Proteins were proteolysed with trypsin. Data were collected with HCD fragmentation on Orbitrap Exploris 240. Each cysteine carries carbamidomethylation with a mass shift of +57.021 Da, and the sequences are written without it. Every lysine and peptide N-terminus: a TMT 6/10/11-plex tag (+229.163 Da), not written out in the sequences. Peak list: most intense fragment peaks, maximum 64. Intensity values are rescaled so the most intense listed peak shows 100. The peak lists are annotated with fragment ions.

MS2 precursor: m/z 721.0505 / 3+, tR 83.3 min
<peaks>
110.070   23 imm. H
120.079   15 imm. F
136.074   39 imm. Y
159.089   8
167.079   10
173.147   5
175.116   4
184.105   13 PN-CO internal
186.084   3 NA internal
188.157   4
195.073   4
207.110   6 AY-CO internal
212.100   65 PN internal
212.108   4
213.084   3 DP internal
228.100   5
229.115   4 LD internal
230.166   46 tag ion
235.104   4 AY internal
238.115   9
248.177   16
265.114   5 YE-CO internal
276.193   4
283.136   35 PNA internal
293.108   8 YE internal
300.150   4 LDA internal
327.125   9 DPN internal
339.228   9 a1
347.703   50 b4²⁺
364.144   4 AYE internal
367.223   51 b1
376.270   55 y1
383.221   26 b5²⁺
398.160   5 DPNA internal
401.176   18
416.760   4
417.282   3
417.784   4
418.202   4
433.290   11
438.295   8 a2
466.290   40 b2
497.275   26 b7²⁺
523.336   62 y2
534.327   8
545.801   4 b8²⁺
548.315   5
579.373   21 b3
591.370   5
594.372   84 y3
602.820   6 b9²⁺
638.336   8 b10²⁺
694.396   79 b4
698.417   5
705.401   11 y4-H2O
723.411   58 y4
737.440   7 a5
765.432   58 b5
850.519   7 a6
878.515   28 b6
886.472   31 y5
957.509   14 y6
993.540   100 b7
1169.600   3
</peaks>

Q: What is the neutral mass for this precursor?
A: Take the m/z, subtract 1.00728, multiply what remains by 3, and you get 2160.130 Da.

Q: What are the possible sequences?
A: HVLDALDPNAYEAFK
Chance of being right: 99%

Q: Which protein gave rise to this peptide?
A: DNA ligase 3 (Lig3, P97386), residues 433 to 447.